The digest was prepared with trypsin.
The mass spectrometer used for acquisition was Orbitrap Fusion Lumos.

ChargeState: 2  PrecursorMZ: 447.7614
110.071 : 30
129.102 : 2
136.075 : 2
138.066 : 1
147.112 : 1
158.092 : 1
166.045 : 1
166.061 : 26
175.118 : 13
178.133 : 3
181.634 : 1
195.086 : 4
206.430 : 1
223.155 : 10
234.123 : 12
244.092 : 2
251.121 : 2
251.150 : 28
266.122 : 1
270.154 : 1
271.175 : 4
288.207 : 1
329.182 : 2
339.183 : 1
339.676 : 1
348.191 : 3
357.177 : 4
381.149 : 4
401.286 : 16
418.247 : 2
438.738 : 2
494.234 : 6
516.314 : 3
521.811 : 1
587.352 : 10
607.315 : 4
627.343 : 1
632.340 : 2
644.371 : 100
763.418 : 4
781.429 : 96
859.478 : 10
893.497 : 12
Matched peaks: 175.12 is y1 | 401.29 is y3 | 516.31 is y4 | 587.35 is y5 | 644.37 is y6 | 781.43 is y7 | 251.15 is b2 | 494.23 is b5 | 607.32 is b6 | 158.09 is y1-NH3 | 271.18 is y2-NH3 | 627.34 is y6-NH3 | 763.42 is y7-H2O | 223.16 is a2 | 195.09 is int HG | 244.09 is int GAD | 266.12 is int HGA | 357.18 is int GADI | 381.15 is int HGAD | 110.07 is imm H
Candidate peptides: {"IHGADIIR": "99%"}
Calculated monoisotopic mass: 893.5083 Da
Error: -0.1 ppm
Residues whose order the peaks leave open: none